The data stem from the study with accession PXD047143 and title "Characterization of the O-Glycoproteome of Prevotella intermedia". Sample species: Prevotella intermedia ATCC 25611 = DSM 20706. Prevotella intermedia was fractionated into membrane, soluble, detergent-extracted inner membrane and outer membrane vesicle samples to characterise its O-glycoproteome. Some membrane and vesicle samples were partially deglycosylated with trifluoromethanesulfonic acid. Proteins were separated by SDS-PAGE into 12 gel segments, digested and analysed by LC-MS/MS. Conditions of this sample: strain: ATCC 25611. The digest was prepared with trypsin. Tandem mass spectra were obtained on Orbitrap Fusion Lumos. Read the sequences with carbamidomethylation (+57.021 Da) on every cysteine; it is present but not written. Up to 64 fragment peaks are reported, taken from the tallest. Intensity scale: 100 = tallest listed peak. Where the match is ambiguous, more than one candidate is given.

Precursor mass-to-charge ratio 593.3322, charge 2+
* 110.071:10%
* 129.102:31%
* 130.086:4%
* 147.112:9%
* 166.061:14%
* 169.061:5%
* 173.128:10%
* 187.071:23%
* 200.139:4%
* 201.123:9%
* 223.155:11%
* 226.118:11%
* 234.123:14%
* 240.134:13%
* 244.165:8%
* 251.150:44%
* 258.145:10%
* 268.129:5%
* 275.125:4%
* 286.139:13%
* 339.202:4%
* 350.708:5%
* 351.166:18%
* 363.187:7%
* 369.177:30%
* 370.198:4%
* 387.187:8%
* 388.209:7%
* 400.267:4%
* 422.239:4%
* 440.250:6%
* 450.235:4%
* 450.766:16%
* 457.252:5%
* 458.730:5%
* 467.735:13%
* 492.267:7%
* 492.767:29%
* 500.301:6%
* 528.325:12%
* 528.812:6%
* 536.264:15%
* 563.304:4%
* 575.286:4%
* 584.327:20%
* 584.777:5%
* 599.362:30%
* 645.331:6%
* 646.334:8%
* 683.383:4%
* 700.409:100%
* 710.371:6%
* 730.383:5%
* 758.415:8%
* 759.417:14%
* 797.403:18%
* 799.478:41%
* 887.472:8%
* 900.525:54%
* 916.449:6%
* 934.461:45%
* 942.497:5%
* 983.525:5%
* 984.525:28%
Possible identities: {"EGVTVTAQRPK": "confident, 99%"}
PTMs: none | Formula: C50H88N16O17 | Mass error: -1.3 ppm | Intensity explained: 53% | Bonds covered: 10 of 10 | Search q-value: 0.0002 | Precursor neutral mass: 1184.650 Da | Residues the ladder does not order: none
Explained peaks:
ion	m/z
y1-H2O	129.10
y1-NH3	130.09
y1	147.11
b2-H2O	169.06
int VT-CO	173.13
b2	187.07
int VT	201.12
y2	244.17
a3	258.15
b3-H2O	268.13
b3	286.14
y6^2	350.71
b4-H2O	369.18
b4	387.19
y3	400.27
y8^2	450.77
int TAQR	457.25
y9^2	500.30
y4	528.33
y10^2	528.81
parent-H2O^2	584.33
y5	599.36
y6-NH3	683.38
y6	700.41
y7	799.48
y8	900.53
b9	942.50